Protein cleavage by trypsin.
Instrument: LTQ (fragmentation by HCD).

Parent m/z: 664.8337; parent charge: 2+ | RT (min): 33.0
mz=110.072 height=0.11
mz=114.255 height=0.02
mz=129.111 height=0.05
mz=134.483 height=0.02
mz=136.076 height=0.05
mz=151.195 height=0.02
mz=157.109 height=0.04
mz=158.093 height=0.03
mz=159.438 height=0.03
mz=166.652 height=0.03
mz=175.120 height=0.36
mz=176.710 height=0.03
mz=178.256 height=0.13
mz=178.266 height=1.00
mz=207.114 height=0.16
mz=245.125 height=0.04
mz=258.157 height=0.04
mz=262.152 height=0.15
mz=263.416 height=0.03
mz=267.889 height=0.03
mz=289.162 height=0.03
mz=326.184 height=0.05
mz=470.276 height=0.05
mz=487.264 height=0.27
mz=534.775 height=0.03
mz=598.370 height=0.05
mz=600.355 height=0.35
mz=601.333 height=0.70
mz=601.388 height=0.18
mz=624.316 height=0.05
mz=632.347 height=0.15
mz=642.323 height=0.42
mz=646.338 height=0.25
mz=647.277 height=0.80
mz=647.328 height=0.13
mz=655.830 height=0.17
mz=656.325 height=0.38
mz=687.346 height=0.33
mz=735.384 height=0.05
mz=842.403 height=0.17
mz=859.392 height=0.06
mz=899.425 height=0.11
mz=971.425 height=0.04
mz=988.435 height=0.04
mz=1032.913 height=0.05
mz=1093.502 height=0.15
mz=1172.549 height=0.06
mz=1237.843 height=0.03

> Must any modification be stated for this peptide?
Modified: yes (deamidation on Q8).

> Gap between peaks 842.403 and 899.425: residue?
A residue mass of 57.021, that of glycine (G), matches the observed gap of 57.022.

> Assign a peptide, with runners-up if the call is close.
RALEGDAQ(+0.98)GPASR (confidence 98%)

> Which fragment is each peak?
642.323 → b6
656.325 → precursor-NH3²⁺
175.120 → y1
687.346 → y7
487.264 → y5
655.830 → precursor-H2O²⁺
842.403 → b8
262.152 → y2
899.425 → b9
1172.549 → y12
859.392 → y9
624.316 → b6-H2O
470.276 → b4
245.125 → y2-NH3
988.435 → y10
157.109 → y1-H2O
158.093 → y1-NH3

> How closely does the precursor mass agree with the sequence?
Against the calculated m/z of 664.8313, the error is +3.6 ppm.

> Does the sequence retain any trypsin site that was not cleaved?
The number of missed sites is 1: after R1.